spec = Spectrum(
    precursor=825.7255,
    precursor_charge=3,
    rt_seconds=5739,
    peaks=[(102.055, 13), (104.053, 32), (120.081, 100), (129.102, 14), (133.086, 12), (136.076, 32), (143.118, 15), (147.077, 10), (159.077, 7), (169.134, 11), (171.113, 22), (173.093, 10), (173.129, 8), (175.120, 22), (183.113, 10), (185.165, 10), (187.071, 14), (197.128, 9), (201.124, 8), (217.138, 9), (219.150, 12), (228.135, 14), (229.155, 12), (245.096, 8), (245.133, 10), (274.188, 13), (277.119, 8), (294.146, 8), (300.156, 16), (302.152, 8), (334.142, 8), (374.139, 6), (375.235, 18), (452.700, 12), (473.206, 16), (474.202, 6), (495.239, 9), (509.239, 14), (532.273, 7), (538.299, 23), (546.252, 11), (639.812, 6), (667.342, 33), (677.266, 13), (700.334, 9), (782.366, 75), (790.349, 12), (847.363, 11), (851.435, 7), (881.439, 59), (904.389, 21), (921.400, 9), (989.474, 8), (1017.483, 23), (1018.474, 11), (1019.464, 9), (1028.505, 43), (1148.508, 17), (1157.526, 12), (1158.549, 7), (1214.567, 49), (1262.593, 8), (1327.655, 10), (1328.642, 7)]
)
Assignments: 102.055: E immonium; 104.053: M immonium; 120.081: F immonium; 136.076: Y immonium; 143.118: internal-GL-CO; 159.077: internal-GE-CO; 169.134: internal-VP-CO; 171.113: internal-GL; 173.129: internal-TV-CO; 175.120: y1; 183.113: internal-TV-H2O; 187.071: internal-GE; 197.128: internal-VP; 201.124: internal-TV; 217.138: internal-LM-CO; 228.135: b3; 245.096: internal-PM(ox); 245.133: internal-LM; 274.188: y2; 277.119: internal-EF; 300.156: internal-LGE; 302.152: internal-GLM; 334.142: internal-GEF; 374.139: internal-PM(ox)E; 375.235: y3; 473.206: internal-VPM(ox)E; 538.299: y4; 667.342: y5; 677.266: internal-PM(ox)EVM(ox)G; 700.334: b7; 782.366: y6; 847.363: b8; 881.439: y7; 904.389: b9; 989.474: a10; 1017.483: b10; 1028.505: y8; 1148.508: b11; 1214.567: y10; 1327.655: y11
Putative peptide: AGVPM(ox)EVM(ox)GLMLGEFVDEYTVR 99%
Mods: oxidation on M5 and oxidation on M8; Formula: C108H171N25O35S3; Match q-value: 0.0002; Neutral mass: 2474.155 Da

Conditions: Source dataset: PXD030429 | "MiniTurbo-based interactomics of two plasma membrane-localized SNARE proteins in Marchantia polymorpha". The analysed material came from Marchantia polymorpha. Peptides were generated by digestion with trypsin. Fragmentation was carried out by HCD, with Q Exactive as the instrument.